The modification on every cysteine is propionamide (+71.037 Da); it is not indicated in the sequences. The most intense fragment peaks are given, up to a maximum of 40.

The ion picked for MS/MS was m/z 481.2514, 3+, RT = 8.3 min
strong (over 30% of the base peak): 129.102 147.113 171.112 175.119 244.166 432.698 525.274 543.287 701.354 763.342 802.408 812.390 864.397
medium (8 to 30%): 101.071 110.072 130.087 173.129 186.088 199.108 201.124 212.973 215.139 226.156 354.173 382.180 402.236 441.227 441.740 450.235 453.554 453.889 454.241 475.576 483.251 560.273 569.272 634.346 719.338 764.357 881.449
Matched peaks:
147.11 → y1 +K
244.17 → y2 +P
402.24 → y4 +GT
701.35 → y7 +GNQ
802.41 → y8 +T
450.24 → y9 2+ +P
543.29 → b6
129.10 → y1-H2O
130.09 → y1-NH3
226.16 → y2-H2O
881.45 → y9-H2O
441.23 → y9-H2O 2+
354.17 → b4-NH3
454.24 → b5-H2O
525.27 → b6-H2O
475.58 → p-NH3 3+
171.11 → int PT-CO
186.09 → int GQ
199.11 → int PT
101.07 → immonium Q
Interpretation: KGQGTAPTGNQGTPK, 90%
Modifications: none
Elemental formula: C59H100N20O22
Calculated monoisotopic mass: 1440.7321 Da
Mass error: +0.2 ppm
Backbone bonds with an ion: 6 of 14
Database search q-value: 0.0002
From protein: peptidylprolyl isomerase (FKBP15, A0AAA9TG77)
Protein's organism: Bos taurus
Measured neutral mass: 1440.732 Da
Order not fixed by the main ion series: K1-A6, G9-Q11, G12-T13

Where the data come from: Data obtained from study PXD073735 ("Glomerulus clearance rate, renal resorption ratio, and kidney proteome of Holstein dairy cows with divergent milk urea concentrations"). The analysed material came from Bos taurus. The sample: strain: German Holstein; material: kidney cortex and medulla; medium: total mixed ration, 15% crude protein. The proteins had been digested by trypsin. Source instrument: Q Exactive HF.